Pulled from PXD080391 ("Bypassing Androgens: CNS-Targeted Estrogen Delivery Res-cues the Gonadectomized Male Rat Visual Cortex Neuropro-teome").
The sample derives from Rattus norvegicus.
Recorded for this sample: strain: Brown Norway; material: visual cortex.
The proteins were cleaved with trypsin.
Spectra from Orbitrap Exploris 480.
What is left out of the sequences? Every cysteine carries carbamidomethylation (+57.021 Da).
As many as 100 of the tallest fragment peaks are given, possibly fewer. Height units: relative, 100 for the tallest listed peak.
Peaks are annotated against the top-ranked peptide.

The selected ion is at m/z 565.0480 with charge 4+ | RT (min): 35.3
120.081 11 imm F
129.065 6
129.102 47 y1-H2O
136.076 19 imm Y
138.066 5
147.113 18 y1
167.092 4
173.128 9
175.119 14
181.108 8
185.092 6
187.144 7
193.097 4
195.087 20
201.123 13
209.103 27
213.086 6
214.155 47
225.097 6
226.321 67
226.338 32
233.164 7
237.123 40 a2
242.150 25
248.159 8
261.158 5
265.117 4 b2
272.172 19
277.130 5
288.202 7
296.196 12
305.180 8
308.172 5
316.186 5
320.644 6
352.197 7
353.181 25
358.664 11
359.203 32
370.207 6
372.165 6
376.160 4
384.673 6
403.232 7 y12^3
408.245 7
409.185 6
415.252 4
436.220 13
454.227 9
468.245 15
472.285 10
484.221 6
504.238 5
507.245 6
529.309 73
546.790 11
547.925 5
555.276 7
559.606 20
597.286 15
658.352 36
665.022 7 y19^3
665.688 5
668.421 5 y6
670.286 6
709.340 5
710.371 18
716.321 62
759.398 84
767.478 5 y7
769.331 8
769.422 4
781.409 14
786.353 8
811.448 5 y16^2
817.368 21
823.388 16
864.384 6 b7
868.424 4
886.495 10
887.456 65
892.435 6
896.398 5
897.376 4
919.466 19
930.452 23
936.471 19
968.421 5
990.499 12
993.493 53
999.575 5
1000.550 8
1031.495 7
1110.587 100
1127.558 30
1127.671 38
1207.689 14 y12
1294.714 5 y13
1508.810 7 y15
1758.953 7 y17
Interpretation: TYFSHIDVSPGSAQVKAHGKK
Probability correct: 0.90
Modified residues: none
Theoretical neutral mass: 2256.1651 Da
Precursor mass error: -1.0 ppm
Cleavages seen: 10 of 20
Probable second peptide in the scan: VTLTPDEEAR (2+, m/z 565.79): y1 175.119, b2 201.123, b4 415.252, y4 504.238, y6 716.321, y7 817.368, y8 930.452, y9 1031.495